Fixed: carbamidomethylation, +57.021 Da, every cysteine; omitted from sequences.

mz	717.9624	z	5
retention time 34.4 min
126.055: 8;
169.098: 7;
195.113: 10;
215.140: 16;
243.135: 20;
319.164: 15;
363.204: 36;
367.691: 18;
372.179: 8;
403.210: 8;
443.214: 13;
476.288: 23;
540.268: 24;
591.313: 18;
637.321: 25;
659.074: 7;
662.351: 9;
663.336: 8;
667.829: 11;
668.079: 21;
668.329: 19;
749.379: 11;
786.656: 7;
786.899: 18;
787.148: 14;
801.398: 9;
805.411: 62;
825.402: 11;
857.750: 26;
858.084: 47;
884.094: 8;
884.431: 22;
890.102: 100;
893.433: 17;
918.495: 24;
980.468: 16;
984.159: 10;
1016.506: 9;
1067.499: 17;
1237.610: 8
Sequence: LEEAPPPALPPPPRPVADKDTSNESSSGSATQNTK, fairly high
Modified residues: none
Elemental formula: C152H245N43O57
Backbone bonds with an ion: 15 of 34
Measured neutral mass: 3584.776 Da
Residues the ladder does not order: L1-E2, P7-A8, P12-E24, S27-G28, T31-K35
Peak annotations: 591.313 [y(5)]; 662.351 [y(6)]; 749.379 [y(7)]; 893.433 [y(9)]; 980.468 [y(10)]; 1067.499 [y(11)]; 825.402 [y(24)^3]; 857.750 [y(25)^3]; 890.102 [y(26)^3]; 243.135 [b(2)]; 372.179 [b(3)]; 443.214 [b(4)]; 540.268 [b(5)]; 637.321 [b(6)]; 805.411 [b(8)]; 918.495 [b(9)]; 215.140 [a(2)]; 169.098 [int(AP)]; 195.113 [int(PP)]; 363.204 [int(APPP)]; 476.288 [int(PPPAL)]; 858.084 [y(25)^3 M+1]

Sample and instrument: The sample analysed here came from Homo sapiens. The peptides result from digestion with trypsin. Peptide fragmentation: HCD.